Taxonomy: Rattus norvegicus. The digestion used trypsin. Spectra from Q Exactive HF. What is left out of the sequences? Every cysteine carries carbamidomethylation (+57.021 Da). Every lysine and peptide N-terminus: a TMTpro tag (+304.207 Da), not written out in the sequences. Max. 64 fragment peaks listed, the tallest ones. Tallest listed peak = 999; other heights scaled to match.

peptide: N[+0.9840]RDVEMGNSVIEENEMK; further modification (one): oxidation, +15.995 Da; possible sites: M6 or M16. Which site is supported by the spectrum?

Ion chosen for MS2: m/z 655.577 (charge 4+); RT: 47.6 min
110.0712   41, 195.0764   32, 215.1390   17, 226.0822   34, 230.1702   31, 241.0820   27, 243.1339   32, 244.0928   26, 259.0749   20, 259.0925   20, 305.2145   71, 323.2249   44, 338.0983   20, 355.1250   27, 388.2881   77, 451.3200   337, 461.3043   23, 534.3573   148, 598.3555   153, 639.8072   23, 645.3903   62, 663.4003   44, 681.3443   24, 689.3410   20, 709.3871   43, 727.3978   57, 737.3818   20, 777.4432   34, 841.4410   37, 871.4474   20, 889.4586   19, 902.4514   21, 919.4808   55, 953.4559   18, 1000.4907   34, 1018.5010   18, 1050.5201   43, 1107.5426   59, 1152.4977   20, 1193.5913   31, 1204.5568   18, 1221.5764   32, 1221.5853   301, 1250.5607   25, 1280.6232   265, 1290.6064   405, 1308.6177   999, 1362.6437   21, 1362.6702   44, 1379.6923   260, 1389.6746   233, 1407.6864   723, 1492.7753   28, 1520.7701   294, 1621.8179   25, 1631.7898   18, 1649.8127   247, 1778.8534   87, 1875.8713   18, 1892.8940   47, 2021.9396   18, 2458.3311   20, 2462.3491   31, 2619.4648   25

Modified at M16: N[+0.9840]RDVEMGNSVIEENEM[+15.9949]K. Localization to M16 is in line with b8 at 1221.5853, b9 at 1308.6177 and b10 at 1407.6864; localization to M6 is not.

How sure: good
Ion assignments:
| m/z | ion |
|---|---|
| 215.1390 | int(IE-28) |
| 226.0822 | int(EN-18) |
| 241.0820 | int(EE-18) |
| 243.1339 | int(IE) |
| 244.0928 | int(EN) |
| 259.0925 | int(EE) |
| 305.2145 | intact tag |
| 451.3200 | y1 |
| 534.3573 | y2-64 |
| 598.3555 | y2 |
| 663.4003 | y3-64 |
| 709.3871 | y3-18 |
| 727.3978 | y3 |
| 777.4432 | y4-64 |
| 841.4410 | y4 |
| 902.4514 | b5-17 |
| 919.4808 | b5 |
| 953.4559 | y5-17 |
| 1050.5201 | b6 |
| 1107.5426 | b7 |
| 1193.5913 | a8 |
| 1204.5568 | b8-17 |
| 1221.5853 | b8 |
| 1280.6232 | a9 |
| 1290.6064 | b9-18 |
| 1308.6177 | b9 |
| 1379.6923 | a10 |
| 1389.6746 | b10-18 |
| 1407.6864 | b10 |
| 1492.7753 | a11 |
| 1520.7701 | b11 |
| 1621.8179 | a12 |
| 1631.7898 | b12-18 |
| 1649.8127 | b12 |
| 1778.8534 | b13 |
| 1875.8713 | b14-17 |
| 1892.8940 | b14 |
| 2021.9396 | b15 |